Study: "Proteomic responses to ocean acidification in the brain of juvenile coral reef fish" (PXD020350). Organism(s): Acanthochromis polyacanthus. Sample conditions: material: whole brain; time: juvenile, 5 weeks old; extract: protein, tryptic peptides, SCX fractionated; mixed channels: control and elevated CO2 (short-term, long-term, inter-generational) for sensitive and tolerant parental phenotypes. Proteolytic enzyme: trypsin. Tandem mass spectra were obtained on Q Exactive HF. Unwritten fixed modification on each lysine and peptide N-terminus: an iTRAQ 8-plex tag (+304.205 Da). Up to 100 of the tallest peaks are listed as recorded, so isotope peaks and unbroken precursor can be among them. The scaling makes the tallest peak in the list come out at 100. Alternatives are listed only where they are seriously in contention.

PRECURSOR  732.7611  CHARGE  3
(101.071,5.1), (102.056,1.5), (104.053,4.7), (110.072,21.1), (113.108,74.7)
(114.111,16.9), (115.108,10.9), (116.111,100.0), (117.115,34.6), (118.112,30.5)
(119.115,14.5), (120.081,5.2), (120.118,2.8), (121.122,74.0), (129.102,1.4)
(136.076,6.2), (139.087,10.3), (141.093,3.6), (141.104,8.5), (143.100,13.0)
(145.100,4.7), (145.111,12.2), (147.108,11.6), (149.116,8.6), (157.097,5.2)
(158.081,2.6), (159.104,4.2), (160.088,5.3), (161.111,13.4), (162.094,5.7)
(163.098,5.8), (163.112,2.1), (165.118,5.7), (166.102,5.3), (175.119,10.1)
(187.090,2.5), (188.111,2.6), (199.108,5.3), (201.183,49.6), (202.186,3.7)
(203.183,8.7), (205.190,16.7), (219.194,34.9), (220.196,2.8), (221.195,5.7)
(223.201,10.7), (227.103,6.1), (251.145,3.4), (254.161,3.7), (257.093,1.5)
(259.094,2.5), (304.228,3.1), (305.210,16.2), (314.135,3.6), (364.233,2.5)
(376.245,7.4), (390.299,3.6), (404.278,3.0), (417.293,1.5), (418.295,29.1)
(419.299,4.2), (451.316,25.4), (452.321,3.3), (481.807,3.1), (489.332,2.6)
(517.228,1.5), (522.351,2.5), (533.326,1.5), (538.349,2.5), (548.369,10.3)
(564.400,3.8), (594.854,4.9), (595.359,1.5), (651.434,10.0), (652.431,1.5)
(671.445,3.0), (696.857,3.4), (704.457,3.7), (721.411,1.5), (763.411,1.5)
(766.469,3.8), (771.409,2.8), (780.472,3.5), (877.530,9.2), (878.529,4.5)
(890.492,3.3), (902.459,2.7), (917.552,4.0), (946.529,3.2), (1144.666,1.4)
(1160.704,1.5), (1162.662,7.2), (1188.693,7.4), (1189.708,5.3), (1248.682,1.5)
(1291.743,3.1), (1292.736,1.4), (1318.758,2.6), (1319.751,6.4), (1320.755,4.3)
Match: LPRPPPPEMPESLK
Confidence: almost certain, 99%
Modified residues: only the fixed ones
Monoisotopic mass: 2195.2598 Da
Mass error: +0.8 ppm
Cleavages seen: 9 of 13
Order not fixed by the main ion series: P2-R3, P7-E8
Fragment annotation: [(116.11, "reporter ion"), (113.11, "reporter ion"), (121.12, "reporter ion"), (117.12, "reporter ion"), (118.11, "reporter ion"), (418.30, "b1"), (451.32, "y1"), (114.11, "reporter ion"), (305.21, "whole tag"), (119.12, "reporter ion"), (115.11, "reporter ion"), (651.43, "y3"), (877.53, "y5"), (376.25, "b4-NH3(2+)"), (1188.69, "b8"), (1319.75, "b9"), (594.85, "b8(2+)"), (104.05, "M immonium"), (878.53, "y5 13C"), (1320.76, "b9 13C"), (419.30, "b1 13C"), (564.40, "y2"), (314.14, "internal-PES"), (390.30, "a1"), (780.47, "y4"), (452.32, "y1 13C"), (481.81, "b6(2+)"), (1291.74, "a9"), (671.45, "b3"), (120.12, "reporter ion"), (595.36, "b8(2+) 13C"), (1160.70, "a8"), (763.41, "y11(2+)"), (102.06, "E immonium"), (652.43, "y3 13C"), (1292.74, "a9 13C")]